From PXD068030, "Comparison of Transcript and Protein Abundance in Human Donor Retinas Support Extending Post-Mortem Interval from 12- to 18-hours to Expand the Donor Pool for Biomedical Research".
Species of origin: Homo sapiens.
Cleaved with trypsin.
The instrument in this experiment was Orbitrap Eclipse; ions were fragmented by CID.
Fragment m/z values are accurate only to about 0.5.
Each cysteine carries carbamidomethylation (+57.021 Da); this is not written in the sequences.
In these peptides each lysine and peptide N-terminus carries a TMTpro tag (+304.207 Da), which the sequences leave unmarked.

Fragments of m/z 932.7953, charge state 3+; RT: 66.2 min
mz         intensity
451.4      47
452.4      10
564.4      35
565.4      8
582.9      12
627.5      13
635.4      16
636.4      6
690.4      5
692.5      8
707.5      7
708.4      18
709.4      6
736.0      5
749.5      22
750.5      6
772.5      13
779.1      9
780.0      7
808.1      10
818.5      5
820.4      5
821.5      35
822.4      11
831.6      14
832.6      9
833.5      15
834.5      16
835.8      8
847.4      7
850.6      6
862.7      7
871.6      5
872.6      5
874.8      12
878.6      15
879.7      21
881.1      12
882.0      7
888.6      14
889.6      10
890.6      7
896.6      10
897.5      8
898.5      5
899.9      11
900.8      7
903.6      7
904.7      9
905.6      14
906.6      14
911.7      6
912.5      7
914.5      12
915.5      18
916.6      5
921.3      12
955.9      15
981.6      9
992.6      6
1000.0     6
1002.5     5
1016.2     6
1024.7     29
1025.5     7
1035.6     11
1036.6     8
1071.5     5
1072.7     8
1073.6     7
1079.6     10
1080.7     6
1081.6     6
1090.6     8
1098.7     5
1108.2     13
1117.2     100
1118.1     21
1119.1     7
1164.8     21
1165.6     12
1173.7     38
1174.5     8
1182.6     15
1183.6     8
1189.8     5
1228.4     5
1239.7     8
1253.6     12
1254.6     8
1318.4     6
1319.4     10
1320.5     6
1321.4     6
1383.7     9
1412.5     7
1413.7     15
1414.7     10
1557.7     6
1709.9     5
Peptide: GMSQLITM[Oxidation]ACGSCSNENALK
Probability correct: 0.99
Alternative assignments: nothing close
Molecular formula: C101[13C]14H196N28[15N]4O39S4
Theoretical neutral mass: 2795.3571 Da
Precursor mass error: +2.5 ppm
Matched intensity: 55%
Bonds covered: 15 of 19
Protein: 4-aminobutyrate aminotransferase, mitochondrial (ABAT, P80404)
Protein's organism: Homo sapiens
Neutral mass: 2795.364 Da
Order not fixed by the main ion series: G1-Q4, I6-T7
Interpreted peaks: 451.4 y1, 564.4 y2, 635.4 y3, 749.5 y4, 878.6 y5, 992.6 y6, 1079.6 y7, 1239.7 y8, 1383.7 y10, 692.5 y10(2+), 772.5 y11(2+), 808.1 y12(2+), 708.4 b4, 821.5 b5, 1035.6 b7, 1182.6 b8, 1253.6 b9, 627.5 b9(2+), 1413.7 b10, 707.5 b10(2+), 736.0 b11(2+), 1557.7 b12, 1024.7 b16(2+), 1117.2 b18(2+), 1173.7 b19(2+), 690.4 b4-H2O, 1108.2 b18-H2O(2+), 1164.8 b19-H2O(2+), 906.6 a6, 452.4 y1 M+1, 565.4 y2 M+1, 636.4 y3 M+1, 709.4 b4 M+1, 750.5 y4 M+1, 822.4 b5 M+1, 1036.6 b7 M+1, 1080.7 y7 M+1, 1183.6 b8 M+1, 1254.6 b9 M+1, 1414.7 b10 M+1